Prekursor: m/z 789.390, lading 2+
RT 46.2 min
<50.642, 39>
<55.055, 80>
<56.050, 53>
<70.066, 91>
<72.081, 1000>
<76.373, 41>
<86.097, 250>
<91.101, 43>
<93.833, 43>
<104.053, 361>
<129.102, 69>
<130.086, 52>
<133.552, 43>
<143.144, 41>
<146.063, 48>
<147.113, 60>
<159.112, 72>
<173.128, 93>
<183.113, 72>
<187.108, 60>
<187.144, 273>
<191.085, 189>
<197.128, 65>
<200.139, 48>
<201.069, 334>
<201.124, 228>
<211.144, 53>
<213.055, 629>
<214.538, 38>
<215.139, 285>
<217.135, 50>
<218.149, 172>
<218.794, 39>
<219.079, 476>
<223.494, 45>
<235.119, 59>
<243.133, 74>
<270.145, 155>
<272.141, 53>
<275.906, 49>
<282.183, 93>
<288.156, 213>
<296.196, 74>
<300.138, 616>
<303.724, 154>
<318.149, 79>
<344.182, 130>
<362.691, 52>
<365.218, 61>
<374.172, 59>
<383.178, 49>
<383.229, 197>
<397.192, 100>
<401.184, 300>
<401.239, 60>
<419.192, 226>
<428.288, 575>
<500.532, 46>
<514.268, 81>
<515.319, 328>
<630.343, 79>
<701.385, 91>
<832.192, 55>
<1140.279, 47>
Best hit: MSVTLETDADSPIAK (prob. 0.99)
Chemical formula: C66H112N16O26S | Monoisotopic mass: 1576.7654 Da | Bonds covered: 9 of 14 | Measured neutral mass: 1576.765 Da
Annotated peaks: 147.113: y1, 218.149: y2, 428.288: y4, 515.319: y5, 630.343: y6, 701.385: y7, 219.079: b2, 318.149: b3, 419.192: b4, 129.102: y1-18, 130.086: y1-17, 200.139: y2-18, 201.124: y2-17, 201.069: b2-18, 300.138: b3-18, 401.184: b4-18, 514.268: b5-18, 191.085: a2, 159.112: internal SV-28, 187.108: internal SV, 187.144: internal TL-28, 197.128: internal TL-18, 211.144: internal PI, 215.139: internal TL, 243.133: internal LE, 270.145: internal SVT-18, 282.183: internal PIA, 288.156: internal SVT, 344.182: internal TLE, 401.239: internal SVTL, 70.066: imm. P, 72.081: imm. V, 86.097: imm. L/I, 104.053: imm. M

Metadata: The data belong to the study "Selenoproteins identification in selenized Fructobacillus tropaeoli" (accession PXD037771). Sample organism: Fructobacillus tropaeoli. Sample conditions: strain: CRL 2034; material: cell-free extract; medium: MRSf; time: 24 h growth; extract: size-exclusion chromatography selenium peak fraction, trypsin digest. The peptides result from digestion with trypsin. Instrument used: Q Exactive HF. Fragmentation used: HCD.